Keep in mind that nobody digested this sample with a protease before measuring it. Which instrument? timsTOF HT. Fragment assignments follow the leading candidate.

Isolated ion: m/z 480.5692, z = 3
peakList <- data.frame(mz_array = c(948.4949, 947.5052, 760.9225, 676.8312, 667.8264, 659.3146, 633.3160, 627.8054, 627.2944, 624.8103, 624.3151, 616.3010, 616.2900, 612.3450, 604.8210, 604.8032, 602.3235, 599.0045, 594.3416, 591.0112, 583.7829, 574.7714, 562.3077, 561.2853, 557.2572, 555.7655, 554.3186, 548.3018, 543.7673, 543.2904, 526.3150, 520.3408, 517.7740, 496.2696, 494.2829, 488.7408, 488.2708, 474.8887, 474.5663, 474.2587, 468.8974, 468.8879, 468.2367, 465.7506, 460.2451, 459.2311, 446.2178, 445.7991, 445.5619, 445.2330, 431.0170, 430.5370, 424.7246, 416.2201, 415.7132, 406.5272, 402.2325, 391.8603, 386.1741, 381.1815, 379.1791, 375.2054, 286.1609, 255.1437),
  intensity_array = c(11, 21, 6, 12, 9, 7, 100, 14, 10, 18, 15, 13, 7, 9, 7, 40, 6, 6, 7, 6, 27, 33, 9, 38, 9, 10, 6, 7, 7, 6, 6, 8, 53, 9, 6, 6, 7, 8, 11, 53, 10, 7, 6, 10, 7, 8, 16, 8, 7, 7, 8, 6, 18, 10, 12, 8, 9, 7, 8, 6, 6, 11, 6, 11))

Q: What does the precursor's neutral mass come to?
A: It is 1438.686 Da, since (m/z − 1.00728) × 3 gives that value.

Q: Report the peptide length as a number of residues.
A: Residue count: 15.

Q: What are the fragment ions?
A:
255.1437 y2 +HV
612.3450 y6
375.2054 y7²⁺ +H
947.5052 y9 +PT
474.2587 y9²⁺
517.7740 y10²⁺ +S
561.2853 y11²⁺ +S
604.8032 y12²⁺ +S
633.3160 y13²⁺ +G
676.8312 y14²⁺ +S
594.3416 y6-H2O
624.3151 y13-H2O²⁺
667.8264 y14-H2O²⁺
474.5663 precursor-H2O³⁺
474.8887 precursor-NH3³⁺

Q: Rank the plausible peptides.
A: {"SSGSSSPTHAKSAHV": "99%"}